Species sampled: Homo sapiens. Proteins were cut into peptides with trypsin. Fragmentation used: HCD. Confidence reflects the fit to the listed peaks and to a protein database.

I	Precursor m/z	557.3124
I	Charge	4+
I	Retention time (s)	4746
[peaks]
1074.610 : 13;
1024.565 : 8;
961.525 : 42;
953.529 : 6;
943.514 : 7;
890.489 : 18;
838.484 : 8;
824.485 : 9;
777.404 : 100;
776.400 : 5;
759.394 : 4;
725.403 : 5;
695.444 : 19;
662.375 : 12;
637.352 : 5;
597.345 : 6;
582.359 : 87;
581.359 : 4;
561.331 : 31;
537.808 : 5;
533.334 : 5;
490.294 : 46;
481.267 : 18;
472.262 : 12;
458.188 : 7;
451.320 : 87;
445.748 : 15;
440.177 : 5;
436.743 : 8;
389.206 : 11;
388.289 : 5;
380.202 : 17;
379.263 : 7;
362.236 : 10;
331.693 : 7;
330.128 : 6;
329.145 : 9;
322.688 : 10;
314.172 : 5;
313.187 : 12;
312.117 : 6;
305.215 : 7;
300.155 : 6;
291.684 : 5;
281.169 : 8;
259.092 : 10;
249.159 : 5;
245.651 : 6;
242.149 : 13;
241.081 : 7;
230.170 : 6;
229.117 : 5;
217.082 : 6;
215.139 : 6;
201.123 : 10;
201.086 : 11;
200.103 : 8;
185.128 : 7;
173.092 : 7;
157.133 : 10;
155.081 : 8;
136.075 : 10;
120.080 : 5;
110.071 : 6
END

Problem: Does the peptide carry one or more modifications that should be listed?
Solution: Yes, modified as follows: a TMTpro tag on the N-terminus and a TMTpro tag on K15.

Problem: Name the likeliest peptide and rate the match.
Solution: [TMTpro]-GQATDIAIQAEEIMK[TMTpro]
Conf.: confident
Alternatives: none

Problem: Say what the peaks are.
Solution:
ion	m/z
internal-AT-H2O	155.081
internal-IA-CO	157.133
internal-AT	173.092
internal-IA	185.128
internal-QA	200.103
internal-AE	201.086
internal-DI-CO	201.123
internal-TD	217.082
internal-DI	229.117
internal-EE-H2O	241.081
internal-IQ	242.149
internal-EE	259.092
y2²⁺	291.684
internal-DIA	300.155
intact tag	305.215
internal-AEE-H2O	312.117
internal-AIQ	313.187
internal-QAE	329.145
internal-AEE	330.128
b1	362.236
y1	451.320
internal-QAEE	458.188
b2	490.294
a3	533.334
b3	561.331
y2	582.359
b4	662.375
y3	695.444
b5-H2O	759.394
b5	777.404
y4	824.485
b6	890.489
b7-H2O	943.514
y5	953.529
b7	961.525
y6	1024.565
b8	1074.610

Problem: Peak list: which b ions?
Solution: b1, b2, b3, b4, b5, b6, b7 and b8.

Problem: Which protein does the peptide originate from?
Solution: ATP-dependent Clp protease proteolytic subunit, mitochondrial (CLPP, Q16740), residues 186 to 200.

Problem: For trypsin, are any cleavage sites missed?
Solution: No missed sites.

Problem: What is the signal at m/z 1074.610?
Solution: At m/z 1074.610: b8, corresponding to the first 8 residues (GQATDIAI), charge 1+.